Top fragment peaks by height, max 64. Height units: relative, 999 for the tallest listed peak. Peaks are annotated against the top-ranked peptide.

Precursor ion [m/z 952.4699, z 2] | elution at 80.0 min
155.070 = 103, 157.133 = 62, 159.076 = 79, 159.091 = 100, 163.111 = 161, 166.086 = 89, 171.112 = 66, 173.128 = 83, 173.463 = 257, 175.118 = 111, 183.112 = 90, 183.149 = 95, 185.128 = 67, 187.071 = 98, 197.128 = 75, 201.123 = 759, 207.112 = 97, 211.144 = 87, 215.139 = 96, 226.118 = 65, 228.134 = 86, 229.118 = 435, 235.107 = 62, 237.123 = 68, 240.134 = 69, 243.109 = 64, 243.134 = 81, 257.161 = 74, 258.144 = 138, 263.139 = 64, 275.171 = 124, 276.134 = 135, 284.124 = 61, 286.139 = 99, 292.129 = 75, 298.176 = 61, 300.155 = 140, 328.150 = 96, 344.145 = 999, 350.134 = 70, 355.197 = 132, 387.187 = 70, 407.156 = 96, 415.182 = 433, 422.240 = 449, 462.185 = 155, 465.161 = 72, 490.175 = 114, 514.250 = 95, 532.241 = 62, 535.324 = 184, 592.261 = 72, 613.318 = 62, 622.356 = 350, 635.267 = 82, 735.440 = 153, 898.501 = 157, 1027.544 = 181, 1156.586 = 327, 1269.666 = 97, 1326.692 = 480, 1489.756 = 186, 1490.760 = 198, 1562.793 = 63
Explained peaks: y2 +QK (275.17), y3 +F (422.24), y4 +I (535.32), y5 +S (622.36), y6 +L (735.44), y7 +Y (898.50), y8 +E (1027.54), y9 +E (1156.59), y10 +L (1269.67), y11 +G (1326.69), y12 +Y (1489.76), b2 +DL (229.12), b3 +D (344.15), b4 +A (415.18), b6 +YG (635.27), y2-H2O (257.16), y2-NH3 (258.14), a2 (201.12), a4 (387.19), int. DA-CO (159.08), int. GL (171.11), int. DA (187.07), int. AY-CO (207.11), int. LE-CO (215.14), int. AY (235.11), int. LE (243.13), int. FQ (276.13), int. AYG (292.13), int. LDA (300.16), int. DAY (350.13), int. DAYG (407.16), y12 13C (1490.76)
Leading candidate: DLDAYGLEEYLSIFQK (near certain)
Molecular formula: C88H130N18O29
Error: +0.1 ppm
Intensity explained: 70%
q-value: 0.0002
Measured neutral mass: 1902.925 Da
Order not shown by the fragments: D1-L2, Q15-K16

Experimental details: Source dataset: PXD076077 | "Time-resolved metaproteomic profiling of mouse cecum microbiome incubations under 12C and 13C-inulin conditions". Proteolysis: trypsin. The measurements used Orbitrap Fusion as the mass spectrometer and HCD for fragmentation.